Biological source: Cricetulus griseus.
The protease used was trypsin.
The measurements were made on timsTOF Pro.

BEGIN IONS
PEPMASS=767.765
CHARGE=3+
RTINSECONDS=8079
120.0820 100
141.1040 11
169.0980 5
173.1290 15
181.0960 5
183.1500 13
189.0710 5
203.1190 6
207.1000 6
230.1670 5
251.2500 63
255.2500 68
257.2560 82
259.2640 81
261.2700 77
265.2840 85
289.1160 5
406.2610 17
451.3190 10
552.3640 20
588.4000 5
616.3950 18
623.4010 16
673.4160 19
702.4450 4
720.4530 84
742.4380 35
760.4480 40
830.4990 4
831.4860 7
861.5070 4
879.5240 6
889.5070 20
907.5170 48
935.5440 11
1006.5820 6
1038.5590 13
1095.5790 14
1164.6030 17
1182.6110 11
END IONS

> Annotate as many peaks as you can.
ion	m/z
y1+	451.3190
y2+	552.3640
y3+	623.4010
y4+	720.4530
y6+	935.5440
y7+	1006.5820
b1+	406.2610
b3+	616.3950
b4+	673.4160
b5+	760.4480
b6+	907.5170
b7+	1038.5590
b8+	1095.5790
b9+	1182.6110
y4-H2O+	702.4450
y5-H2O+	830.4990
y5-NH3+	831.4860
b5-H2O+	742.4380
b6-H2O+	889.5070
b9-H2O+	1164.6030
a3+	588.4000
a6+	879.5240
int(PA)	169.0980
immonium F	120.0820

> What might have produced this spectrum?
{"[TMTpro]-TPIGSFMGSLASQPATK[TMTpro]": "near certain"}

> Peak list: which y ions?
y1, y2, y3, y4, y6 and y7.

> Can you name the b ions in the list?
b1, b3, b4, b5, b6, b7, b8 and b9.

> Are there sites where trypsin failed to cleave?
There are none.